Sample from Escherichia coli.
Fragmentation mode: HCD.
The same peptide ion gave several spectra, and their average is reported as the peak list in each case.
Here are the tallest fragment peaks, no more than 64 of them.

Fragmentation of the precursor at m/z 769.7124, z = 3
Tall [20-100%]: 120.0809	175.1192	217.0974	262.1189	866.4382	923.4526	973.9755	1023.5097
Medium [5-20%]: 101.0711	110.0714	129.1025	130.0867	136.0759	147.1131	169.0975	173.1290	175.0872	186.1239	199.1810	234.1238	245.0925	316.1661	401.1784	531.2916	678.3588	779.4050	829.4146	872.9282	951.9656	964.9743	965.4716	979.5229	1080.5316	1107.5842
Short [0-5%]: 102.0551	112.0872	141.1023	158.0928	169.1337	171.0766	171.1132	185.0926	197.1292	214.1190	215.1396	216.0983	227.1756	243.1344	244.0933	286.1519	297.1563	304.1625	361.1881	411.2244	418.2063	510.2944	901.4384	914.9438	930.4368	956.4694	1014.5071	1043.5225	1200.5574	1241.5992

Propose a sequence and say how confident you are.
FNVTTSAQSIEQLSTFLNER and a sodium ion in place of a proton (+21.982 Da), position not fixed by the fragments
Estimated probability: 99%
Close rivals: -

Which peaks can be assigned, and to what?
immonium Q = 101.07, immonium E = 102.06, immonium R-NH3 = 112.09, immonium F = 120.08, y1-NH3 = 158.09, y1 = 175.12, int. NV-CO = 186.12, int. NV = 214.12, int. QS = 216.10, a2 = 234.12, int. NE = 244.09, b2-NH3 = 245.09, b2 = 262.12, y2-H2O = 286.15, y2 = 304.16, b3 = 361.19, y3-NH3 = 401.18, y3 = 418.21, y4 = 531.29, y5 = 678.36, y6 = 779.41, y14++ = 829.41, y7 = 866.44, y15++ = 872.93, y16-NH3++ = 914.94, y16++ = 923.45, y17-H2O++ = 964.97, y17-NH3++ = 965.47, y17++ = 973.98, y8 = 979.52, y18-H2O++ = 1014.51, y18++ = 1023.51, y19++ = 1080.53, y9 = 1107.58, b11 = 1200.56

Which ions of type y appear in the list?
y1, y2, y3, y4, y5, y6, y7, y8, y9, y14, y15, y16, y17, y18 and y19.